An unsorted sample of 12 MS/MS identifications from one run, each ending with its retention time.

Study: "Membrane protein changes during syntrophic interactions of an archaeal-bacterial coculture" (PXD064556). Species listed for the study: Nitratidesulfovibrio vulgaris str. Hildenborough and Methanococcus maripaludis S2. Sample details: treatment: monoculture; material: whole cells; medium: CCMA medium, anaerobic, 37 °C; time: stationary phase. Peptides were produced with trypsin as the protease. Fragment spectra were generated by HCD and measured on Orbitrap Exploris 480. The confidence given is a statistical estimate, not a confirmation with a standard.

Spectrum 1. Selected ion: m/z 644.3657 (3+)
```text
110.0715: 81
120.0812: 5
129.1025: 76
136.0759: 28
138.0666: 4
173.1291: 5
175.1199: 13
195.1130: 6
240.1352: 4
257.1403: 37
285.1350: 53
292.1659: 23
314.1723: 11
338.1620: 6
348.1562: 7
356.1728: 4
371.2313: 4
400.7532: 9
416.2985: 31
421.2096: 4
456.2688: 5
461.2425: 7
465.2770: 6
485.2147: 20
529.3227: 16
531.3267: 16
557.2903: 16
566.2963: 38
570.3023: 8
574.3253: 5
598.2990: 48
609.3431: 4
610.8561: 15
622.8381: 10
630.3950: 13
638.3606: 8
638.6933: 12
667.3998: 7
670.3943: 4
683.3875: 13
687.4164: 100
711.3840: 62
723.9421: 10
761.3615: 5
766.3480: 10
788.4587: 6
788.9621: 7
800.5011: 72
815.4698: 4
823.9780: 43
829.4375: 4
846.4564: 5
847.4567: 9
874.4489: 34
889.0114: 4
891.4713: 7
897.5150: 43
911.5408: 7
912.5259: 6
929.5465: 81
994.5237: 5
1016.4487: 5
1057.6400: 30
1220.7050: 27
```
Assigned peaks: 110.0715 imm H | 120.0812 imm F | 136.0759 imm Y | 175.1199 y1 | 257.1403 a2 | 285.1350 b2 | 292.1659 int(YK) | 314.1723 int(AEL) | 338.1620 b3-H2O | 348.1562 int(FAE) | 356.1728 b3 | 371.2313 int(KEI) | 400.7532 y7^2 | 416.2985 y3 | 421.2096 int(YKE) | 456.2688 y8-H2O^2 | 461.2425 int(FAEL) | 465.2770 y8^2 | 485.2147 b4 | 529.3227 y9^2 | 531.3267 y4 | 557.2903 b9-H2O^2 | 566.2963 b9^2 | 570.3023 a5 | 598.2990 b5 | 610.8561 y10^2 | 622.8381 b10^2 | 630.3950 y5 | 638.3606 precursor-H2O^3 | 638.6933 precursor-NH3^3 | 667.3998 y11^2 | 670.3943 y6-NH3 | 683.3875 a6 | 687.4164 y6 | 711.3840 b6 | 723.9421 y12^2 | 788.4587 y13^2 | 788.9621 y13^2+i | 800.5011 y7 | 815.4698 y14-NH3^2 | 823.9780 y14^2 | 846.4564 a7 | 874.4489 b7 | 897.5150 y15^2 | 911.5408 y8-H2O | 912.5259 y8-NH3 | 929.5465 y8 | 1057.6400 y9 | 1220.7050 y10
Top candidate: HFAELIYKEIGVDKIR
Reliability: 99%
Retention time: 29.4 min

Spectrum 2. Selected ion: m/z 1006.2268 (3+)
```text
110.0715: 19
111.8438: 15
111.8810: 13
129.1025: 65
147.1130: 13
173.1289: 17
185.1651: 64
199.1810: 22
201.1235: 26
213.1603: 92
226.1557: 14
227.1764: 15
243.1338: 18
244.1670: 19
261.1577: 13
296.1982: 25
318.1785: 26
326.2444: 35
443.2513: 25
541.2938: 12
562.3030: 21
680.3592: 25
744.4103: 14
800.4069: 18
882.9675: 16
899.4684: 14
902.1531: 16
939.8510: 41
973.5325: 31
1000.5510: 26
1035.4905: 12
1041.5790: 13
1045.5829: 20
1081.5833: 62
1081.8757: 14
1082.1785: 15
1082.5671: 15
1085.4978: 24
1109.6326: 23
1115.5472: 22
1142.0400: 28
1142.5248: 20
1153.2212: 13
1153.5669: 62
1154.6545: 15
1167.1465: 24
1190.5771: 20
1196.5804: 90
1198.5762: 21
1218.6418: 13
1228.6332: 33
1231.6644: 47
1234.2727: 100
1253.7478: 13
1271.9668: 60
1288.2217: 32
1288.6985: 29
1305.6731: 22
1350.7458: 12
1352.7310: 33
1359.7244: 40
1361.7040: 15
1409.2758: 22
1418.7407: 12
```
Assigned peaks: 129.1025 y1-H2O | 147.1130 y1 | 173.1289 a2 | 201.1235 b2 | 261.1577 y2 | 296.1982 b3-H2O | 318.1785 y3 | 443.2513 b4 | 562.3030 y5 | 680.3592 y12^2 | 744.4103 y13^2 | 800.4069 b7 | 1000.5510 precursor-NH3^3 | 1035.4905 y9 | 1041.5790 b9 | 1154.6545 b10 | 1253.7478 b11 | 1359.7244 y12
Top candidate: VTIELEDKLLVFEKPKVQVMDMLGNK
Reliability: 99%
Retention time: 37.4 min

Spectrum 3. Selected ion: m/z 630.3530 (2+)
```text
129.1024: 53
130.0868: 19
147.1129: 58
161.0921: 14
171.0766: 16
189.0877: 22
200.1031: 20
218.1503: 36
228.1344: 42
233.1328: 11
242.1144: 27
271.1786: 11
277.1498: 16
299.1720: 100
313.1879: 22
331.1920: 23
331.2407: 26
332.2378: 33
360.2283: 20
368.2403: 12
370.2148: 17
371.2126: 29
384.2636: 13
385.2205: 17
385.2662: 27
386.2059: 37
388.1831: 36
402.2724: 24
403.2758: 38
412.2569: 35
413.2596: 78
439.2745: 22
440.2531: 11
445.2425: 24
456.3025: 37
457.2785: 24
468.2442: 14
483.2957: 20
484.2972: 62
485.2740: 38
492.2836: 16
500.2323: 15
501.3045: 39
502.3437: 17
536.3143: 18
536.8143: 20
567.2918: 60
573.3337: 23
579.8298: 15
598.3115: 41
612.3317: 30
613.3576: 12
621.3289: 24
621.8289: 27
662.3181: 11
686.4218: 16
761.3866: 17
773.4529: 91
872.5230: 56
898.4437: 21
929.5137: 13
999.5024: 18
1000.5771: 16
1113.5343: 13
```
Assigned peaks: 129.1024 y1-H2O | 130.0868 y1-NH3 | 147.1129 y1 | 161.0921 a2 | 171.0766 b2-H2O | 189.0877 b2 | 242.1144 b3-H2O | 299.1720 int(AQV) | 313.1879 y3-H2O | 386.2059 int(SAQV) | 388.1831 b4 | 445.2425 y4 | 492.2836 y9-NH3^2 | 536.3143 y10^2 | 536.8143 y10^2+i | 573.3337 y5 | 579.8298 y11^2 | 686.4218 y6 | 773.4529 y7 | 872.5230 y8 | 929.5137 b9 | 1000.5771 y9
Top candidate: TSAQVSLKNPSK
Reliability: 99%
Retention time: 9.8 min

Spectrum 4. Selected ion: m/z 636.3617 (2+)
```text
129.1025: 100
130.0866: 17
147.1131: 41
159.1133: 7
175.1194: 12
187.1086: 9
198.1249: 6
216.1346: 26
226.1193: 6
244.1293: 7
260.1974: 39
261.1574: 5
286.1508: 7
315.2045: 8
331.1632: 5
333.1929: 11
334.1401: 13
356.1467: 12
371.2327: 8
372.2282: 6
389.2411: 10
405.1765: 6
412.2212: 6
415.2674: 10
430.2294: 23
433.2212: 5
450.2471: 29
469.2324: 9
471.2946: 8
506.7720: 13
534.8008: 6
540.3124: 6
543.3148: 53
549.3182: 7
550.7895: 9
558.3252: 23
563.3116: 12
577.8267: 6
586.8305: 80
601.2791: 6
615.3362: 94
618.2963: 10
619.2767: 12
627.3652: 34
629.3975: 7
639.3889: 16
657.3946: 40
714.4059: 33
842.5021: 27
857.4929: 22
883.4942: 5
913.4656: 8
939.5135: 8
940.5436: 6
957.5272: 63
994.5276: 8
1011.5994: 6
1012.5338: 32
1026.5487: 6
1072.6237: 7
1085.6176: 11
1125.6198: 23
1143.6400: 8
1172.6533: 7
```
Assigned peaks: 129.1025 y1-H2O | 130.0866 y1-NH3 | 147.1131 y1 | 159.1133 a2 | 187.1086 b2 | 198.1249 int(SK-H2O) | 216.1346 int(SK) | 244.1293 int(KD) | 260.1974 y2 | 315.2045 b3 | 331.1632 int(SKD) | 356.1467 int(PEE) | 371.2327 y3-H2O | 372.2282 int(KDK) | 389.2411 y3 | 412.2212 b4-H2O | 430.2294 b4 | 469.2324 int(PEEI) | 471.2946 int(KDKV) | 506.7720 b9^2 | 534.8008 y9-NH3^2 | 540.3124 b5-H2O | 543.3148 y9^2 | 558.3252 b5 | 563.3116 b10^2 | 577.8267 y10-H2O^2 | 586.8305 y10^2 | 615.3362 y5 | 627.3652 precursor-H2O^2 | 639.3889 b6-H2O | 657.3946 b6 | 714.4059 y6 | 842.5021 y7 | 883.4942 b8 | 939.5135 y8-H2O | 957.5272 y8 | 994.5276 b9-H2O | 1012.5338 b9 | 1085.6176 y9 | 1125.6198 b10 | 1172.6533 y10
Top candidate: VSKDKVPEEIK
Reliability: 90%
Further peaks fit a co-eluting peptide: KASKPMIIAANK (2+, m/z 636.38): 261.1574 y2 | 415.2674 b4 | 629.3975 y6 | 857.4929 y8 | 1011.5994 b10 | 1072.6237 y10
Retention time: 9.1 min

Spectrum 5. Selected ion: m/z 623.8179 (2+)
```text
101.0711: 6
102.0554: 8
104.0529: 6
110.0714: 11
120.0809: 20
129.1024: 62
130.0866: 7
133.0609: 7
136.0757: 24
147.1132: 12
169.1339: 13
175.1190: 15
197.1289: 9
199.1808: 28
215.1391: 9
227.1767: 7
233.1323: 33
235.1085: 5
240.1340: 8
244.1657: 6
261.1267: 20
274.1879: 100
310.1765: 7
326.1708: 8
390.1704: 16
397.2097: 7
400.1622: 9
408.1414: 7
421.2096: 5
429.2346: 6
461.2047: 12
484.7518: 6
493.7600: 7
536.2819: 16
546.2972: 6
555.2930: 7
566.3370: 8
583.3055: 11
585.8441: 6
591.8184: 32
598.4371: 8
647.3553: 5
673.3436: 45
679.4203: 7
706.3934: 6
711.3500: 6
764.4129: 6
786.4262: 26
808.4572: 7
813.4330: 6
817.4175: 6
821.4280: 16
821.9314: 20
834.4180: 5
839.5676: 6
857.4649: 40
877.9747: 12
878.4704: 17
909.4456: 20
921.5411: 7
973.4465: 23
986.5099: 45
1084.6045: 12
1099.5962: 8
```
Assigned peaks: 102.0554 imm E | 104.0529 imm M | 110.0714 imm H | 120.0809 imm F | 175.1190 y1 | 197.1289 b2-CH4SO | 233.1323 a2 | 261.1267 b2 | 274.1879 y2 | 326.1708 b3-CH4SO | 390.1704 b3 | 397.2097 b4-CH4SO | 400.1622 int(HFD) | 429.2346 y7^2 | 461.2047 b4 | 484.7518 y8-H2O^2 | 493.7600 y8^2 | 536.2819 y4 | 591.8184 precursor-CH4SO^2 | 647.3553 b6-CH4SO | 673.3436 y5 | 711.3500 b6 | 786.4262 y6 | 857.4649 y7 | 909.4456 b8-CH4SO | 973.4465 b8 | 986.5099 y8 | 1099.5962 y9
Top candidate: M[Oxidation]LEALHFDVR
Reliability: 99%
Retention time: 26.8 min

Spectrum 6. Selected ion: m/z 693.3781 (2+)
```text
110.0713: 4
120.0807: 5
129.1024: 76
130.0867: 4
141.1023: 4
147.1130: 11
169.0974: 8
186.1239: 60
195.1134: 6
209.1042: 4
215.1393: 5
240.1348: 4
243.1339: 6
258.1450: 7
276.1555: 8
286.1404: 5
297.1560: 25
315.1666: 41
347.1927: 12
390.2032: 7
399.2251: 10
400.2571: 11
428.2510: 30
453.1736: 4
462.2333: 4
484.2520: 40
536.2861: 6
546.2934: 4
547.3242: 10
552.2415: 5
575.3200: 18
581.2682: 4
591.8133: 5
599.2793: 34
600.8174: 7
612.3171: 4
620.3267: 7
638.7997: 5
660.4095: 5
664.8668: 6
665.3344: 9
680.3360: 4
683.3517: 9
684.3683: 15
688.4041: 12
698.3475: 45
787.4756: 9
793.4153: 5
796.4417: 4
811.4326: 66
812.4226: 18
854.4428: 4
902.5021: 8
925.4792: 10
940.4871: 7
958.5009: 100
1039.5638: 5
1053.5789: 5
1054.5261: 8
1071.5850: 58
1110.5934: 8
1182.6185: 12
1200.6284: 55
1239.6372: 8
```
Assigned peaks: 110.0713 imm H | 120.0807 imm F | 129.1024 y1-H2O | 130.0867 y1-NH3 | 147.1130 y1 | 169.0974 b2-NH3 | 186.1239 b2 | 209.1042 int(HA) | 215.1393 int(EL-CO) | 243.1339 int(EL) | 258.1450 y2-H2O | 276.1555 y2 | 297.1560 b3-H2O | 315.1666 b3 | 347.1927 y3 | 390.2032 int(ELF) | 400.2571 a4 | 428.2510 b4 | 453.1736 int(DHAE) | 484.2520 y4 | 547.3242 a5 | 575.3200 b5 | 581.2682 y5-H2O | 591.8133 y10-H2O^2 | 599.2793 y5 | 600.8174 y10^2 | 620.3267 b11^2 | 660.4095 a6 | 664.8668 y11^2 | 680.3360 y6-H2O | 684.3683 precursor-H2O^2 | 688.4041 b6 | 698.3475 y6 | 787.4756 b7 | 793.4153 y7-H2O | 811.4326 y7 | 902.5021 b8 | 940.4871 y8-H2O | 958.5009 y8 | 1039.5638 b9 | 1053.5789 y9-H2O | 1071.5850 y9 | 1110.5934 b10 | 1182.6185 y10-H2O | 1200.6284 y10 | 1239.6372 b11
Top candidate: GKELFLVDHAEK
Reliability: 99%
Retention time: 17.5 min

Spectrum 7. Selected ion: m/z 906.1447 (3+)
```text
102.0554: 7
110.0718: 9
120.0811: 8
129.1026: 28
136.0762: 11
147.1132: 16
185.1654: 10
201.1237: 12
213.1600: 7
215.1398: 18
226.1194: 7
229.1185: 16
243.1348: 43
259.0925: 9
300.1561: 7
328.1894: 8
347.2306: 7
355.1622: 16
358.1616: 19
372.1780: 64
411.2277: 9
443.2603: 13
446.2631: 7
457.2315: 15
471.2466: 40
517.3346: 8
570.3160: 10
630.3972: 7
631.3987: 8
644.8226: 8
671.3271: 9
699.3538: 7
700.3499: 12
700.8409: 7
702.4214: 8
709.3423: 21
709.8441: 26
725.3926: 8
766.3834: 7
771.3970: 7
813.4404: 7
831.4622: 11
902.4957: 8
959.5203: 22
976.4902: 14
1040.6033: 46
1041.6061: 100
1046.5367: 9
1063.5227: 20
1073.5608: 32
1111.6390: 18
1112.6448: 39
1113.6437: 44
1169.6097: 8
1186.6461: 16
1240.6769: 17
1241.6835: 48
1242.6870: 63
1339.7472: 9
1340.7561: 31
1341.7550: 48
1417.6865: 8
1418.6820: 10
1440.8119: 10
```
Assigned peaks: 102.0554 imm E | 110.0718 imm H | 129.1026 y1-H2O | 136.0762 imm Y | 147.1132 y1 | 347.2306 y3 | 355.1622 int(PQE) | 517.3346 y5 | 644.8226 b12^2 | 702.4214 y7 | 709.3423 b13^2 | 709.8441 b13^2+i | 831.4622 y8 | 902.4957 y9 | 959.5203 y10 | 976.4902 b9 | 1063.5227 b10 | 1073.5608 y11 | 1169.6097 y12-NH3 | 1186.6461 y12 | 1417.6865 b13 | 1418.6820 b13+i
Top candidate: LGGIYTHAYSPQEILNGAENAGLSIK
Reliability: 99%
Further peaks fit a co-eluting peptide: IEEVVEAPEAIALEVAK (2+, m/z 905.51): 243.1348 b2 | 372.1780 b3 | 446.2631 y4 | 471.2466 b4 | 570.3160 b5 | 699.3538 b6 | 1040.6033 y10 | 1111.6390 y11 | 1240.6769 y12 | 1339.7472 y13
Retention time: 38.0 min

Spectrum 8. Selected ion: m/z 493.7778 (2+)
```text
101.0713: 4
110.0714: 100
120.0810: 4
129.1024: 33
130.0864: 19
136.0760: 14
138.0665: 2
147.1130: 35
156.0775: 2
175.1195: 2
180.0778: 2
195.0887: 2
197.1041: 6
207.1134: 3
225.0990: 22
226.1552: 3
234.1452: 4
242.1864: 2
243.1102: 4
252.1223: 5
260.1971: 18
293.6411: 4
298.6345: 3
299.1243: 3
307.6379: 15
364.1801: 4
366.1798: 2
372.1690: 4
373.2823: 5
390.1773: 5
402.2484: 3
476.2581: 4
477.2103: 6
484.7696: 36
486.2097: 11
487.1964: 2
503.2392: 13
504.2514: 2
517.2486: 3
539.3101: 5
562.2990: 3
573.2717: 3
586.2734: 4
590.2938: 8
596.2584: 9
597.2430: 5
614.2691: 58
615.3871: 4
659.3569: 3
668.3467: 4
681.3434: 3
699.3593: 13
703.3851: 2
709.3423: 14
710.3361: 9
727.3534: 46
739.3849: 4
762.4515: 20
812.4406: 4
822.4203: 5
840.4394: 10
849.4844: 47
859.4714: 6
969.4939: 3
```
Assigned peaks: 101.0713 imm Q | 110.0714 imm H | 120.0810 imm F | 129.1024 y1-H2O | 130.0864 y1-NH3 | 147.1130 y1 | 197.1041 a2 | 225.0990 b2 | 242.1864 y2-H2O | 243.1102 int(NQ) | 260.1971 y2 | 298.6345 b5-H2O^2 | 299.1243 b5-NH3^2 | 307.6379 b5^2 | 364.1801 b6^2 | 372.1690 b3 | 373.2823 y3 | 390.1773 int(FNQ) | 477.2103 int(SFNQ) | 484.7696 precursor-H2O^2 | 486.2097 b4 | 586.2734 a5 | 596.2584 b5-H2O | 597.2430 b5-NH3 | 614.2691 b5 | 615.3871 y5 | 699.3593 a6 | 709.3423 b6-H2O | 727.3534 b6 | 762.4515 y6 | 812.4406 a7 | 822.4203 b7-H2O | 840.4394 b7 | 849.4844 y7
Top candidate: HSFNQLIK
Reliability: 99%
Retention time: 16.2 min

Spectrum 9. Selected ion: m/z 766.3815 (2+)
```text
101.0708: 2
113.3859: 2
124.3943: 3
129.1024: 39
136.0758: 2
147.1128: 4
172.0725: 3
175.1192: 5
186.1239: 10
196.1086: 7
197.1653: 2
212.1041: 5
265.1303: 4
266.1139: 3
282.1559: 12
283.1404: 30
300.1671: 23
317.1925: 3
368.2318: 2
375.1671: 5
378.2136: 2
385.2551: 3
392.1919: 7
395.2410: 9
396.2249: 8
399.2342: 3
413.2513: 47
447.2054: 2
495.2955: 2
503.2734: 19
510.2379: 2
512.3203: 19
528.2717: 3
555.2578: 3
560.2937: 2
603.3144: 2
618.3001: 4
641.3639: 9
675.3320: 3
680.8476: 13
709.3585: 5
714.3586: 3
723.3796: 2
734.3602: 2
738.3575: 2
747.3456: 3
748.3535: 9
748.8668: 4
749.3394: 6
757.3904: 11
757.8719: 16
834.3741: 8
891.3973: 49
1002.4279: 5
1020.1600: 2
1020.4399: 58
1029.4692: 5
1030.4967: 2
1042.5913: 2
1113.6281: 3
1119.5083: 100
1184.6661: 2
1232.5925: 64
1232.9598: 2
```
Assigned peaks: 172.0725 b2 | 175.1192 y1 | 186.1239 int(GK) | 282.1559 b3-H2O | 283.1404 b3-NH3 | 300.1671 b3 | 317.1925 y3 | 385.2551 a4 | 395.2410 b4-H2O | 396.2249 b4-NH3 | 413.2513 b4 | 495.2955 b5-NH3 | 503.2734 y4 | 512.3203 b5 | 618.3001 y5 | 641.3639 b6 | 680.8476 y12^2 | 709.3585 y13^2 | 747.3456 y6 | 757.8719 precursor-NH3^2 | 834.3741 y7 | 891.3973 y8 | 1002.4279 y9-H2O | 1020.4399 y9 | 1119.5083 y10 | 1232.5925 y11
Top candidate: NGKIVEGSEDWAAR
Reliability: 99%
Retention time: 16.8 min

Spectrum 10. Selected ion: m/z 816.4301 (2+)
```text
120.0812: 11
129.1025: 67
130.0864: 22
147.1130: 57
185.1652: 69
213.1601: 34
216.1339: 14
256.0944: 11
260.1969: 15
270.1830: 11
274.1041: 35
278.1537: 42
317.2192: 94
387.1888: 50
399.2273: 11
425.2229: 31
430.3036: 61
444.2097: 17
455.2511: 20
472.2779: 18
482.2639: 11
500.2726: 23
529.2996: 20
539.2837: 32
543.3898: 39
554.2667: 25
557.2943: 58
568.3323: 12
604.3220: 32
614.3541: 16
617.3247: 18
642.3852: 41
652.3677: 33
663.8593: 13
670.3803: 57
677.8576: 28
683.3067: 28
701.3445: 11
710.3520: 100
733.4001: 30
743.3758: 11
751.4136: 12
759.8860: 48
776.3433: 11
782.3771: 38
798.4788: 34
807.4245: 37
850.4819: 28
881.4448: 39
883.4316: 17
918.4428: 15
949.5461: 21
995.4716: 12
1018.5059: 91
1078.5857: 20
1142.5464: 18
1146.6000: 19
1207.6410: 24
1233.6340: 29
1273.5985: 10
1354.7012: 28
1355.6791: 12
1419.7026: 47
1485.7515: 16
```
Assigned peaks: 120.0812 imm F | 129.1025 y1-H2O | 130.0864 y1-NH3 | 147.1130 y1 | 185.1652 a2 | 213.1601 b2 | 216.1339 int(SK) | 256.0944 int(GES-H2O) | 270.1830 b3 | 274.1041 int(GES) | 278.1537 y2 | 399.2273 b4 | 425.2229 y3 | 554.2667 y4 | 604.3220 b11^2 | 614.3541 b6 | 617.3247 y10^2 | 677.8576 b12^2 | 683.3067 y5 | 701.3445 y12-H2O^2 | 710.3520 y12^2 | 733.4001 b7-H2O | 743.3758 b13^2 | 751.4136 b7 | 759.8860 y13^2 | 782.3771 y6 | 807.4245 precursor-H2O^2 | 850.4819 b8 | 881.4448 y7 | 949.5461 b9 | 1018.5059 y8 | 1078.5857 b10 | 1146.6000 y9 | 1207.6410 b11 | 1233.6340 y10 | 1354.7012 b12 | 1419.7026 y12 | 1485.7515 b13
Top candidate: LVGESKHVVEEFMK
Reliability: 99%
Retention time: 23.4 min

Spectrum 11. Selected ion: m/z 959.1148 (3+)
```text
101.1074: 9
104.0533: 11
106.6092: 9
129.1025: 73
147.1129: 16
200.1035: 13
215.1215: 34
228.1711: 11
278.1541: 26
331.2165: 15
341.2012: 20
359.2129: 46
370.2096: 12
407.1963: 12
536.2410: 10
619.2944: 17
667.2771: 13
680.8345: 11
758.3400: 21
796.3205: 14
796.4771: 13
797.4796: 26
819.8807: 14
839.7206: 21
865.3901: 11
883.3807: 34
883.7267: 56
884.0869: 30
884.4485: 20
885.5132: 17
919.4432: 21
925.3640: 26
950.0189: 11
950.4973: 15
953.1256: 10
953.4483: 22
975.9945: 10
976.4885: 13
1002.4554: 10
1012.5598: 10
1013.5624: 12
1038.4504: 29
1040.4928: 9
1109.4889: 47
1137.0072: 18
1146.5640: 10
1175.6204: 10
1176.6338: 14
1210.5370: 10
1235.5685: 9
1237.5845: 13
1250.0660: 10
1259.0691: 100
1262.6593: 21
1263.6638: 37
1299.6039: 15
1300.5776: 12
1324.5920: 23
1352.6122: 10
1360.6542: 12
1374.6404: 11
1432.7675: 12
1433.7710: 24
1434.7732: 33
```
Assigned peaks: 101.1074 a1 | 104.0533 imm M | 129.1025 y1-H2O | 147.1129 y1 | 228.1711 b2 | 278.1541 y2 | 331.2165 a3 | 341.2012 b3-H2O | 359.2129 b3 | 407.1963 y3 | 536.2410 y4 | 619.2944 y10^2 | 667.2771 y5 | 680.8345 b13^2 | 758.3400 y12^2 | 796.3205 y6 | 819.8807 b15^2 | 865.3901 y14^2 | 919.4432 b17^2 | 925.3640 y7 | 953.4483 precursor-NH3^3 | 975.9945 b18^2 | 976.4885 b18^2+i | 1038.4504 y8 | 1109.4889 y9 | 1137.0072 y20^2 | 1146.5640 b11 | 1210.5370 y21^2 | 1237.5845 y10 | 1250.0660 y22-H2O^2 | 1259.0691 y22^2 | 1299.6039 b23^2 | 1324.5920 y23^2 | 1352.6122 y11 | 1360.6542 b13
Top candidate: KVMPFGGKGEDVDYDKALEEMEEMK
Reliability: 99%
Retention time: 31.8 min

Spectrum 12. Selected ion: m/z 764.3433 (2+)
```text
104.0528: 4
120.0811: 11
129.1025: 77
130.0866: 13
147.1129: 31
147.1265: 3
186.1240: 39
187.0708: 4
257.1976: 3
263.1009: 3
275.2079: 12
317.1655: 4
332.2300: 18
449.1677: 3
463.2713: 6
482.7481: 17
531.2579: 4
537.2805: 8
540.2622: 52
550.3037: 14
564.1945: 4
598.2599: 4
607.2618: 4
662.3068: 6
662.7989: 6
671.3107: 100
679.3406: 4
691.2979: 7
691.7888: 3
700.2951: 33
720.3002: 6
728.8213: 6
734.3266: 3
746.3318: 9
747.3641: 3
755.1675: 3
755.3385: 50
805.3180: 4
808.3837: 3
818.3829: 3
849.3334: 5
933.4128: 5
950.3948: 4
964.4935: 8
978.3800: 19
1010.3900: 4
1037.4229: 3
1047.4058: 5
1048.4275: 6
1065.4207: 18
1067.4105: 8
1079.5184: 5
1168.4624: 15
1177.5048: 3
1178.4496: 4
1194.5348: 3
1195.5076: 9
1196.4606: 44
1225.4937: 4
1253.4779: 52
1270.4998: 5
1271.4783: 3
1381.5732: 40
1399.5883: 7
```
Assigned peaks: 104.0528 imm M | 120.0811 imm F | 129.1025 y1-H2O | 130.0866 y1-NH3 | 147.1129 y1 | 186.1240 int(GK) | 187.0708 b2 | 257.1976 y2-H2O | 263.1009 int(DF) | 275.2079 y2 | 317.1655 int(MGK) | 332.2300 y3 | 449.1677 b4 | 463.2713 y4 | 482.7481 y8^2 | 531.2579 y9-H2O^2 | 540.2622 y9^2 | 550.3037 y5 | 564.1945 b5 | 662.7989 y11-NH3^2 | 671.3107 y11^2 | 679.3406 y6 | 720.3002 b6 | 728.8213 y12^2 | 755.3385 precursor-H2O^2 | 808.3837 y7 | 849.3334 b7 | 964.4935 y8 | 978.3800 b8 | 1037.4229 a9 | 1047.4058 b9-H2O | 1065.4207 b9 | 1079.5184 y9 | 1168.4624 a10 | 1178.4496 b10-H2O | 1194.5348 y10 | 1196.4606 b10 | 1253.4779 b11 | 1381.5732 b12
Top candidate: ADFDDREESMGKK
Reliability: 99%
Retention time: 10.1 min